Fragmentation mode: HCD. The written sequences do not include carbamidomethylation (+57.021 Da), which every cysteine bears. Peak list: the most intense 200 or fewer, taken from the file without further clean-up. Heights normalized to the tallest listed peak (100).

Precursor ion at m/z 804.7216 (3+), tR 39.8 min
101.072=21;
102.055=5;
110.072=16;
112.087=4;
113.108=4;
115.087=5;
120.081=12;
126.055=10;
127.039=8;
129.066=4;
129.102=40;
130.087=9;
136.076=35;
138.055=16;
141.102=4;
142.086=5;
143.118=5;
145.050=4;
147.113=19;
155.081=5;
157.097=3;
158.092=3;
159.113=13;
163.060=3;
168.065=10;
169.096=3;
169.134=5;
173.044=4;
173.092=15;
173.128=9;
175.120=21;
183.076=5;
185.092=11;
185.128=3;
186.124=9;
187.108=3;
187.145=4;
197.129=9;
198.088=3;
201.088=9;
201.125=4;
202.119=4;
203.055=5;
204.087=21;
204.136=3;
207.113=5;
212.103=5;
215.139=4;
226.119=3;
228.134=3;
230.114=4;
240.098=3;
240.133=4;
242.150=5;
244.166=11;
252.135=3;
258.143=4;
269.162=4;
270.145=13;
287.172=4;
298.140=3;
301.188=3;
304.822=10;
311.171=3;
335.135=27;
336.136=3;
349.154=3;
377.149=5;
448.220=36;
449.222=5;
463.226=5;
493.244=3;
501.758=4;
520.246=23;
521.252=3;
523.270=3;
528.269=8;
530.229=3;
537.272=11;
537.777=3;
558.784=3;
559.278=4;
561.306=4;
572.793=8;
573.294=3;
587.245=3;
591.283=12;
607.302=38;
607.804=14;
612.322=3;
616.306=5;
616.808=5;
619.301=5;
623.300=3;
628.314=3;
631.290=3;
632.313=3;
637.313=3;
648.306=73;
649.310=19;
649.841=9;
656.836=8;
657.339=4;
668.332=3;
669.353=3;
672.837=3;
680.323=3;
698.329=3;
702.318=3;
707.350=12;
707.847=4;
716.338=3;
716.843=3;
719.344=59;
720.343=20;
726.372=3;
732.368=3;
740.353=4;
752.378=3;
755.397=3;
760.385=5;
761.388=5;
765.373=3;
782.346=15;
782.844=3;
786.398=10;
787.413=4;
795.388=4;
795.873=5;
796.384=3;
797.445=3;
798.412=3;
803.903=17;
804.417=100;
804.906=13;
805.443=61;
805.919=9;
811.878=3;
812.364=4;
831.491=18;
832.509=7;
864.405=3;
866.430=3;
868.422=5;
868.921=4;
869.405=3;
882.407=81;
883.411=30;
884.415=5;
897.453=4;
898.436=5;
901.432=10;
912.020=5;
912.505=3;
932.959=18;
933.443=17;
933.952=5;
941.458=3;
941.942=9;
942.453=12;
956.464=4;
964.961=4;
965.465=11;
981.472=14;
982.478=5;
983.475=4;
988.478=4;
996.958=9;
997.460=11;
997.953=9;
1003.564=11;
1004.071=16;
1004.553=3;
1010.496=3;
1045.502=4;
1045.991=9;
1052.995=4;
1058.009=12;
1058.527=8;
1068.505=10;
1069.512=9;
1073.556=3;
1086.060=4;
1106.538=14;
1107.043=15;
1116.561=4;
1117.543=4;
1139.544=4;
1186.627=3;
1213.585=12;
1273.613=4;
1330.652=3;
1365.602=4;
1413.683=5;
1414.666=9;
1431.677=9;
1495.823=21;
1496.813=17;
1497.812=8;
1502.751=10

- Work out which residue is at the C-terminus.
  It is arginine (R).

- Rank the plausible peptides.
  Q(deam)APSYGARPVSSAASVYAGAGGSGSR
ID confidence: 99%

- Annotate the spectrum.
  y(1) 175.120, y(5) 463.226, y(6) 520.246, y(7) 591.283, y(8) 648.306, y(9) 719.344, y(10) 882.407, y(11) 981.472, y(12) 1068.505, y(13) 1139.544, y(21)(2+) 932.959, y(23)(2+) 1058.009, y(24)(2+) 1106.538, b(2) 201.088, b(3) 298.140, b(13) 1273.613, b(13)(2+) 637.313, b(14)(2+) 672.837, b(15) 1431.677, b(15)(2+) 716.338, y(1)-NH3 158.092, y(9)-NH3 702.318, y(10)-H2O 864.405, b(2)-H2O 183.076, b(5)-H2O 530.229, b(6)-H2O 587.245, b(10)-H2O 1010.496, b(13)-H2O(2+) 628.314, b(15)-H2O 1413.683, b(15)-NH3 1414.666, a(1) 102.055, a(2) 173.092, a(3) 270.145, internal-SAA-H2O 212.103, internal-SAA 230.114, internal-ASV-H2O 240.133, internal-ASV 258.143, internal-PSYGAR 632.313, imm(R-NH3) 112.087, imm(Y) 136.076, y(6) iso1 521.252, y(8) iso1 649.310, b(15)(2+) iso1 716.843, y(9) iso1 720.343, y(10) iso1 883.411, y(10) iso2 884.415, y(11) iso1 982.478, y(11) iso2 983.475, y(12) iso1 1069.512, y(24)(2+) iso1 1107.043

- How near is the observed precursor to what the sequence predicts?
  The expected m/z is 804.7228, making the error -1.5 ppm.

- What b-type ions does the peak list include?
  b2, b3, b13, b14 and b15.

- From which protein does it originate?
  Keratin, type I cytoskeletal 18 (KRT18, P05783), residues 20 to 45.

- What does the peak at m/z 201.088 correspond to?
  Assignment for m/z 201.088: b(2), i.e. the first 2 residues (QA), charge 1+.